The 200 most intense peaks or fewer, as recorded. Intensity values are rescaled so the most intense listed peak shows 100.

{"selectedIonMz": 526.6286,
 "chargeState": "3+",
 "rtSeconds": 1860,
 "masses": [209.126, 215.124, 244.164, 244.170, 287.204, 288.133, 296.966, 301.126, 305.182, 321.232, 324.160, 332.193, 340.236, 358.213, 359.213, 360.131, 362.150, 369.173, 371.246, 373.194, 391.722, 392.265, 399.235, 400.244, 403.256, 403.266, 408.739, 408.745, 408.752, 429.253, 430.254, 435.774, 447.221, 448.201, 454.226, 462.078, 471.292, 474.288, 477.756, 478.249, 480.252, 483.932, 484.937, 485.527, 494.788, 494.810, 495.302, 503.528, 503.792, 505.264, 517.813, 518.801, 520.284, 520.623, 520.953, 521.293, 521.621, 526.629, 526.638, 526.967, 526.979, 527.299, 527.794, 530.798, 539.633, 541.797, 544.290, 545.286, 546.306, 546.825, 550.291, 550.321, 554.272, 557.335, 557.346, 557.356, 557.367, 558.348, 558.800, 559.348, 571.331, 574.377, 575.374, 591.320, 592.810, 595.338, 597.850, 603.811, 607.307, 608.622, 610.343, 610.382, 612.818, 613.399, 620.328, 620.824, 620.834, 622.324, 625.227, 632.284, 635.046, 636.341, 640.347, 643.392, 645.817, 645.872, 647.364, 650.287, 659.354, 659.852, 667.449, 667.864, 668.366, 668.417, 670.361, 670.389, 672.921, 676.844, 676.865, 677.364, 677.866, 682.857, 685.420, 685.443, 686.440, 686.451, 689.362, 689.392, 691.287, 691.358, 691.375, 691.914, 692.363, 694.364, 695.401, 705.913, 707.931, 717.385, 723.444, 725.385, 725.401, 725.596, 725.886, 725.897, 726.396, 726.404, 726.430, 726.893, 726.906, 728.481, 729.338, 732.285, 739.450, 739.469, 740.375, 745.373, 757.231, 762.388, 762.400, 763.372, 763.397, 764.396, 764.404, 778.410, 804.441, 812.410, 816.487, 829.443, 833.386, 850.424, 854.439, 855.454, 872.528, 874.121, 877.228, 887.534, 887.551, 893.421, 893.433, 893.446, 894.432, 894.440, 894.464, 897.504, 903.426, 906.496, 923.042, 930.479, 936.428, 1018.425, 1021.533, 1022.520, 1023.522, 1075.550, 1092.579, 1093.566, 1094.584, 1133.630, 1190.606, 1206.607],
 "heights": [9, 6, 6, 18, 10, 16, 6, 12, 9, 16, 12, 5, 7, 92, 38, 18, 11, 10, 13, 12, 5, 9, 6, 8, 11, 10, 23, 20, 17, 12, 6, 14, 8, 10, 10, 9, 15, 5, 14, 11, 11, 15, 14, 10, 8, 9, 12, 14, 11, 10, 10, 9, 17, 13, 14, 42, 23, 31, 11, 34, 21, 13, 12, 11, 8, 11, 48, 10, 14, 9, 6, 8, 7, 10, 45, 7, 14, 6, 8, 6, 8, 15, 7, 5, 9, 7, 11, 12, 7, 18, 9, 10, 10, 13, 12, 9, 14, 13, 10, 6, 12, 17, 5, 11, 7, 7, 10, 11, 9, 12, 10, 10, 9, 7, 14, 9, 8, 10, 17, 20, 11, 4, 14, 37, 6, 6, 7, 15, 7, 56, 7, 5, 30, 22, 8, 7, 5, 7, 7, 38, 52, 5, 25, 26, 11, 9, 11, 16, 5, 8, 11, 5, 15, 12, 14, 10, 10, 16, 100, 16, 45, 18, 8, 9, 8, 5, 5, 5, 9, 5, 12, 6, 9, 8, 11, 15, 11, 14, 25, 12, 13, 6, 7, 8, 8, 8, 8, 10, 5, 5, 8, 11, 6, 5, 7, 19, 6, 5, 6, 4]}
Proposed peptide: KPIFAKMAFWNPK (secure)
Modifications: none
Elemental formula: C78H116N18O15S
Monoisotopic mass: 1576.8588 Da
Error: +3.3 ppm
Backbone bonds with an ion: 11 of 12
Taxon: Mus musculus
Peaks accounted for:
* 209.126 = b(2)-17
* 244.170 = y(2)
* 321.232 = b(3)-18
* 358.213 = y(3)
* 359.213 = y(3) 13C
* 373.194 = y(6)-17^2
* 408.745 = b(7)^2
* 429.253 = PIFA internal
* 430.254 = PIFA internal 13C
* 447.221 = y(7)^2
* 448.201 = FWN internal
* 478.249 = FAKM internal
* 483.932 = y(12)^3
* 520.953 = precursor-17^3
* 526.629 = precursor^3
* 526.967 = precursor^3 13C
* 527.299 = precursor^3 13C2
* 544.290 = y(4)
* 557.346 = b(5)
* 558.348 = b(5) 13C
* 620.328 = y(10)^2
* 620.824 = y(10)^2 13C
* 620.834 = y(10)^2 13C
* 659.354 = b(11)-17^2
* 659.852 = b(11)-17^2 13C
* 667.864 = b(11)^2
* 668.366 = b(11)^2 13C
* 668.417 = b(6)-17
* 676.865 = y(11)^2
* 677.364 = y(11)^2 13C
* 677.866 = y(11)^2 13C2
* 685.443 = b(6)
* 686.440 = b(6) 13C
* 686.451 = b(6) 13C
* 691.358 = y(5)
* 692.363 = y(5) 13C
* 725.385 = y(12)^2
* 725.886 = y(12)^2 13C
* 745.373 = y(6)-17
* 762.388 = y(6)
* 816.487 = b(7)
* 887.534 = b(8)
* 893.433 = y(7)
* 894.432 = y(7) 13C
* 894.440 = y(7) 13C
* 1021.533 = y(8)
* 1075.550 = y(9)-17
* 1092.579 = y(9)

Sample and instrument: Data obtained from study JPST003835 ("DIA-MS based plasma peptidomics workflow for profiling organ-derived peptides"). The sample is from Mus musculus. Experimental condition: material: liver; extract: endogenous peptide extract. No protease was used to prepare these peptides. Note that the instrument was timsTOF HT.